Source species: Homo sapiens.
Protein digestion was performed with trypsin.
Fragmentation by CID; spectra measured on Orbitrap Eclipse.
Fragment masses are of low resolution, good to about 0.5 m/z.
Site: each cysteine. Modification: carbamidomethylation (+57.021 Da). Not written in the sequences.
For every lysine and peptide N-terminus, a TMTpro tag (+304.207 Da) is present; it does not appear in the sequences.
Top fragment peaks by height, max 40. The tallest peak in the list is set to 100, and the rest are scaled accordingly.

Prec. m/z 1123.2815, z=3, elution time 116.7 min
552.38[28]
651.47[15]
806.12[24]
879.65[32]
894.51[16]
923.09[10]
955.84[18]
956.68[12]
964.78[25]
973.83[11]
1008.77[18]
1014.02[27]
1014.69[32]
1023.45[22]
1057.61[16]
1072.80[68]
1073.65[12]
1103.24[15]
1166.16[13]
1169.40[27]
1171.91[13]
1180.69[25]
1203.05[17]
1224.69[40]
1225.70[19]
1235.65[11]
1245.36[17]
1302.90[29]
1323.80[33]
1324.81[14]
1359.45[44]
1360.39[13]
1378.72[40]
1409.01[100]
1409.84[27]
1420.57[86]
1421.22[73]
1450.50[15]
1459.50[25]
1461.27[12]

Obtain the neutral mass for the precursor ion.
3366.823 Da, from (m/z − 1.00728) × 3.

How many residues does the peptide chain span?
25 residues.

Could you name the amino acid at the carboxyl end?
Lysine, K.

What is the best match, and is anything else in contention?
VPTLLQHLASMDFSTVVSEEDLVTK
Confidence in the match: 99%

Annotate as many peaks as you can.
y2+	552.38
y3+	651.47
y6+	1008.77
y8+	1224.69
y9+	1323.80
b15++	973.83
b16++	1023.45
b17++	1072.80
b19++	1180.69
b20++	1245.36
b21++	1302.90
b22++	1359.45
b23++	1409.01
b24++	1459.50
b15-H2O++	964.78
b19-H2O++	1171.91
b24-H2O++	1450.50
y12++ or b12++	806.12
b14++ or y22+++	923.09
y8+ 13C	1225.70
y9+ 13C	1324.81